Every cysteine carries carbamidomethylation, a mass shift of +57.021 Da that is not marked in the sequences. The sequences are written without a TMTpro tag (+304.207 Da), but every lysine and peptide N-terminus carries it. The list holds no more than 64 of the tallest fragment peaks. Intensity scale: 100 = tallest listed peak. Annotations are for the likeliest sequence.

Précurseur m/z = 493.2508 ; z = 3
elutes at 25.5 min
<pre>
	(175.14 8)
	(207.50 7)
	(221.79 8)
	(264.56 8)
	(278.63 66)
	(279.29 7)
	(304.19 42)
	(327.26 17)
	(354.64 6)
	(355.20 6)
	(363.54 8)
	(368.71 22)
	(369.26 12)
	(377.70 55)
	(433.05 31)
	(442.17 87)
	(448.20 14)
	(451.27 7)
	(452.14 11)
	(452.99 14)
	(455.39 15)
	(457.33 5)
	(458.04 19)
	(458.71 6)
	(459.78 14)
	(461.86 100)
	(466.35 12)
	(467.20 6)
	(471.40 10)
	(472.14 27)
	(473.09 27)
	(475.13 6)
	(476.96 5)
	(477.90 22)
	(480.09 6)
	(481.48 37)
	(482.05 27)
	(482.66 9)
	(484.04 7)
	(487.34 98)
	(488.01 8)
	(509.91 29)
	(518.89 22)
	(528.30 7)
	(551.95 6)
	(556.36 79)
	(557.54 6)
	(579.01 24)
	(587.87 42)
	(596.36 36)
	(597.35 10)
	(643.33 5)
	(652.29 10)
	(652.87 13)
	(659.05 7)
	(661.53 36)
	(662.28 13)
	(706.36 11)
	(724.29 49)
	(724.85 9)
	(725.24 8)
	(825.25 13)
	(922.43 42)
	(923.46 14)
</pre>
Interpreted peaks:
y1 175.14
y2 304.19
y4 596.36
y5 724.29
y6 825.25
y7 922.43
y7++ 461.86
y8++ 518.89
b1++ 221.79
b2 556.36
b2++ 278.63
b3++ 327.26
b4++ 377.70
b7++ 587.87
b8++ 652.29
y5-H2O 706.36
y8-H2O++ 509.91
b4-H2O++ 368.71
b7-H2O++ 579.01
b8-H2O++ 643.33
a2 528.30
b5++ or b1 442.17
precursor-H2O+++ 487.34
b2 isotope 557.54
y4 isotope 597.35
y7 isotope 923.46
Matches:
1. HNPTQYEER, almost certain
Bonds covered: 7 of 8
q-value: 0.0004
Protein: Integrin-linked kinase-associated serine/threonine phosphatase 2C (Ilkap, Q8R0F6)
Precursor neutral mass: 1476.731 Da
Peptide ends: one end was not made by the enzyme
Order taken from the database: Y6-E7

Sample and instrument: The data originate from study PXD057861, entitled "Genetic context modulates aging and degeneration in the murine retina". Sample organism: Mus musculus. Conditions of this sample: material: retina; mixed conditions: nine mouse strains at 4, 12 and 18 months, both sexes, plus pooled carrier channel. Digest: trypsin. Fragmentation by CID; spectra measured on Orbitrap Eclipse. Low-resolution MS/MS; allow 0.5 m/z on fragment masses.